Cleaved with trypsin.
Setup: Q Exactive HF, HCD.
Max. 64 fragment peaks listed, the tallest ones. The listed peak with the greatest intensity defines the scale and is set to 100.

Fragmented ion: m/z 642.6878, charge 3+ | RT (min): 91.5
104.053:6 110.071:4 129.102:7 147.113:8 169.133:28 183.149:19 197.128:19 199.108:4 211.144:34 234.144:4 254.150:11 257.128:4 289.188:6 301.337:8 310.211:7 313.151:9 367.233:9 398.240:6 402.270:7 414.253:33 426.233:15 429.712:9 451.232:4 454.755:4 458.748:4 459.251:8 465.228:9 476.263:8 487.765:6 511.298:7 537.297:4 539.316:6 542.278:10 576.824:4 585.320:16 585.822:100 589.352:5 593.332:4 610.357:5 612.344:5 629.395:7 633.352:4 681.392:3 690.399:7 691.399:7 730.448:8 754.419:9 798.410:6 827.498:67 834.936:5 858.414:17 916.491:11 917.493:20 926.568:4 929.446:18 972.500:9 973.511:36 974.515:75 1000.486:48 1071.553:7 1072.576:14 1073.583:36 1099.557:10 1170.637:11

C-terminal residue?
K (lysine).

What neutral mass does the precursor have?
It comes to 1925.042 Da, via (m/z − 1.00728) × 3.

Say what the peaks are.
147.113 [y1]; 289.188 [y3]; 402.270 [y4]; 629.395 [y6]; 730.448 [y7]; 827.498 [y8]; 414.253 [y8^2]; 926.568 [y9]; 858.414 [b8]; 429.712 [b8^2]; 929.446 [b9]; 465.228 [b9^2]; 1000.486 [b10]; 1099.557 [b11]; 129.102 [y1-H2O]; 633.352 [y13-NH3^2]; 972.500 [a10]; 313.151 [int. PTN]; 426.233 [int. PTNI]; 539.316 [int. PTNII]; 610.357 [int. PTNIIA]; 104.053 [immonium M]

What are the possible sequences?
{"MDIRGAVDAAVPTNIIAAK": "99%"}

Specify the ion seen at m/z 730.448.
At m/z 730.448: y7, corresponding to the last 7 residues (TNIIAAK), charge 1+.

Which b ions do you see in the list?
b8, b9, b10 and b11.